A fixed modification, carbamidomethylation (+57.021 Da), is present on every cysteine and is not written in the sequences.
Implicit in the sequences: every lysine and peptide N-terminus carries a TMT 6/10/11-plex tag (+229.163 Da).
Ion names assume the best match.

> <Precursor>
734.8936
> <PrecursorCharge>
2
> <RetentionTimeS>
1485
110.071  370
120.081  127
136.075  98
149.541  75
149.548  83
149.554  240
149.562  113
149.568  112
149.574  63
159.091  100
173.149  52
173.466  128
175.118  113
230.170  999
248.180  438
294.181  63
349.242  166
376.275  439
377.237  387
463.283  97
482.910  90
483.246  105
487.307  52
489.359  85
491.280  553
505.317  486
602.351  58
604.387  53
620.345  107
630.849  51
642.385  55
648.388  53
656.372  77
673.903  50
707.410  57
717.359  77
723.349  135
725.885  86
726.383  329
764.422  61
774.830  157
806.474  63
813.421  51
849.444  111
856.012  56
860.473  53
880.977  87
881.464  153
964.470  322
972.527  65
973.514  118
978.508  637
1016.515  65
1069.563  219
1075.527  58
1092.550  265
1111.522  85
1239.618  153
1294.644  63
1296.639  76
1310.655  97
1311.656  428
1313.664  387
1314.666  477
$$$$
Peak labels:
* 376.275 = y(1)
* 505.317 = y(2)
* 620.345 = y(3)
* 978.508 = y(6)
* 1092.550 = y(7)
* 377.237 = b(1)
* 491.280 = b(2)
* 849.444 = b(5)
* 964.470 = b(6)
* 487.307 = y(2)-H2O
* 717.359 = y(4)-NH3
* 1075.527 = y(7)-NH3
* 349.242 = a(1)
* 463.283 = a(2)
* 725.885 = precursor-H2O^2
* 726.383 = precursor-NH3^2
* 120.081 = F immonium
* 230.170 = intact tag
First choice: FNPFNDQ(deam)K
Chance of being right: 99%
Lower-ranked matches: n/a
PTMs: deamidation on Q7 | Elemental formula: C62[13C]8H103N13[15N]2O19 | Calculated monoisotopic mass: 1467.7764 Da | Mass error: -2.5 ppm | Intensity explained: 48% | Bonds covered: 5 of 7 | Protein: alpha-amylase (CTHT_0020660, G0S3D9) | Neutral mass: 1467.773 Da | Order not fixed by the main ion series: P3-N5

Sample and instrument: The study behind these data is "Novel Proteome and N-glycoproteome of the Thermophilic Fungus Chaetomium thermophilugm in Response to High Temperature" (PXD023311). The specimen is from Thermochaetoides thermophila. The sample: strain: CGMCC 3.17990; material: mycelium; medium: CCM medium; time: 3 days growth; temperature: 30, 50 and 55 °C mixed in one TMT set; fraction: 2. The enzyme used for digestion was trypsin. Acquisition: HCD on Q Exactive Plus.